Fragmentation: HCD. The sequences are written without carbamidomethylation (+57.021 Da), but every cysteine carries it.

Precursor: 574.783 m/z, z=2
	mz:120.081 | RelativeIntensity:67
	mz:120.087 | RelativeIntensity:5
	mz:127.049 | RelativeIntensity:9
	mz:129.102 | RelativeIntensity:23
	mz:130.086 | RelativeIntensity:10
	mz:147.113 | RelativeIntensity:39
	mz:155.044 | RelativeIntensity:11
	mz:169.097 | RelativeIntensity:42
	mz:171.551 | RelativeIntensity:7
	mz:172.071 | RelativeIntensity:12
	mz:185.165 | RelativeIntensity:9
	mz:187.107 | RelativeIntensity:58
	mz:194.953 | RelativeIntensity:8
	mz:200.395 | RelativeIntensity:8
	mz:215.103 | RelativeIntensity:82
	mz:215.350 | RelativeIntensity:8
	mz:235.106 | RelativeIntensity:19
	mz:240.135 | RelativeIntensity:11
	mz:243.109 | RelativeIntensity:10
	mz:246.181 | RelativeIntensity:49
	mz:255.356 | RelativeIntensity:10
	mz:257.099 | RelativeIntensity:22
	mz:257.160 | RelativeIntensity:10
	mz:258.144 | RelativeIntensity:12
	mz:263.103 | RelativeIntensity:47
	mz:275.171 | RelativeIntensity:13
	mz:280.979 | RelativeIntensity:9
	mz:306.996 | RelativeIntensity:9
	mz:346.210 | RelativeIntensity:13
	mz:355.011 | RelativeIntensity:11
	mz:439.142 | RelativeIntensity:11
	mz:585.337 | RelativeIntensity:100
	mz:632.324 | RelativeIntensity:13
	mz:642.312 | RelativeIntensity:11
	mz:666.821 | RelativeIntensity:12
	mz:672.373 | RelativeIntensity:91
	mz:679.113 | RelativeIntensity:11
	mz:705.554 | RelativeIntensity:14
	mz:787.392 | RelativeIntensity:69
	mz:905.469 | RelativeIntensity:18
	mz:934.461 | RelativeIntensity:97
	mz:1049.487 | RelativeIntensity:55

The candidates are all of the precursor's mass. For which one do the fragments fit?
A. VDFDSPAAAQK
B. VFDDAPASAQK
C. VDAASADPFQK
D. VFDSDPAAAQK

Answer A: VDFDSPAAAQK. Looking at matched b and y ions, we get 9 for A, 6 for B, 5 for C and 6 for D.

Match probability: 99%
Peak assignments: {"y1": 147.113, "y2": 275.171, "y3": 346.210, "y6": 585.337, "y7": 672.373, "y8": 787.392, "y9": 934.461, "y10": 1049.487, "b2": 215.103, "y1-H2O": 129.102, "y1-NH3": 130.086, "y2-H2O": 257.160, "y2-NH3": 258.144, "a2": 187.107, "internal PA": 169.097, "internal DF-CO": 235.106, "internal PAA": 240.135, "internal DF": 263.103, "immonium F": 120.081}